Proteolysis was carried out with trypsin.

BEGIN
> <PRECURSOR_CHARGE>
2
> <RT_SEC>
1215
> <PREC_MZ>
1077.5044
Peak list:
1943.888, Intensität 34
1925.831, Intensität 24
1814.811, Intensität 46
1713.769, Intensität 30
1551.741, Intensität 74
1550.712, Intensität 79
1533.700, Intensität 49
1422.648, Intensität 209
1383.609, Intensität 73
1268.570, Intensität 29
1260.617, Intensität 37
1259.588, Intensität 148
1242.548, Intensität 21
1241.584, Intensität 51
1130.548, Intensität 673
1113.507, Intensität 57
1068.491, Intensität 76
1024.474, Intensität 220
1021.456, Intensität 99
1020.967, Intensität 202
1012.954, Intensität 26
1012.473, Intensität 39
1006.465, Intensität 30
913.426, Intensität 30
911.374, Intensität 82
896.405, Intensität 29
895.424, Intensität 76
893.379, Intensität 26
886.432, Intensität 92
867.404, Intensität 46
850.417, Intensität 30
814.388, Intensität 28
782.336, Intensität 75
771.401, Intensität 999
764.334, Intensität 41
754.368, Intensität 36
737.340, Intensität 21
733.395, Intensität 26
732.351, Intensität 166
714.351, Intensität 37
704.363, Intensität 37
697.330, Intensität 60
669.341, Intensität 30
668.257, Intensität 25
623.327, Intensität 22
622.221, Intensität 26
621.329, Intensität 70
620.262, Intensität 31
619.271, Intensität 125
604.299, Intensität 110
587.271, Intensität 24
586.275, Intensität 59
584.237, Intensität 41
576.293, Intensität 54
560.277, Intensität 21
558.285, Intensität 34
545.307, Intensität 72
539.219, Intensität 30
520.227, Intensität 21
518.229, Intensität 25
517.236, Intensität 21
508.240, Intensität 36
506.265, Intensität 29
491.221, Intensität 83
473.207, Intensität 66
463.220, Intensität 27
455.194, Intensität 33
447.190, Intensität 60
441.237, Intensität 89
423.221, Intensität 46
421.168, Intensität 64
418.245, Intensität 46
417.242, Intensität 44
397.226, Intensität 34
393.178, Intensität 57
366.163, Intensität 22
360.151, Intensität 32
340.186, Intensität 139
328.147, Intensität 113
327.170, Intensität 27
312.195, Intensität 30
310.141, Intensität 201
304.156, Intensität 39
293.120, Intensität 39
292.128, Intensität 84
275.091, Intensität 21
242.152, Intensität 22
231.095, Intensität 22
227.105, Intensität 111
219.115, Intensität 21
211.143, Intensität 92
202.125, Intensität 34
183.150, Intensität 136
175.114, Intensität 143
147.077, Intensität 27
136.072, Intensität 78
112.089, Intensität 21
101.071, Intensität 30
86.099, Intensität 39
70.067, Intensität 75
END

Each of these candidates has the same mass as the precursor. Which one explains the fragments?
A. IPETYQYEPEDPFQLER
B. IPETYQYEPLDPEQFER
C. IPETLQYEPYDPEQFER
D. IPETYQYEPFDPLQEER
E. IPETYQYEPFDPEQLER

Candidate E: IPETYQYEPFDPEQLER.

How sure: 0.99
What each peak is: 70.067 P immonium, 86.099 L/I immonium, 101.071 Q immonium, 112.089 R-NH3 immonium, 175.114 y1, 183.150 a2, 211.143 b2, 227.105 internal PE, 231.095 internal ET, 242.152 internal QL, 292.128 internal YQ, 304.156 y2, 310.141 internal PET-H2O, 312.195 a3, 328.147 internal PET, 340.186 b3, 360.151 internal PFD, 393.178 internal TYQ, 417.242 y3, 421.168 internal QYE, 423.221 b4-H2O, 441.237 b4, 455.194 internal YQY, 491.221 internal PETY, 508.240 y8-H2O²⁺, 517.236 y8²⁺, 518.229 internal QYEP, 545.307 y4, 584.237 internal YQYE, 586.275 b5-H2O, 587.271 b5-H2O M+1, 604.299 b5, 619.271 internal PETYQ, 704.363 a6, 714.351 b6-H2O, 732.351 b6, 754.368 y6-NH3, 771.401 y6, 782.336 internal PETYQY, 886.432 y7, 895.424 b7, 1006.465 b8-H2O, 1012.473 y16-NH3²⁺, 1020.967 y16²⁺, 1021.456 y16²⁺ M+1, 1024.474 b8, 1068.491 parent-H2O²⁺, 1113.507 y9-NH3, 1130.548 y9, 1241.584 y10-H2O, 1242.548 y10-NH3, 1259.588 y10, 1268.570 b10, 1383.609 b11, 1422.648 y11, 1533.700 y12-NH3, 1550.712 y12, 1551.741 y12 M+1, 1713.769 y13, 1814.811 y14, 1925.831 y15-H2O, 1943.888 y15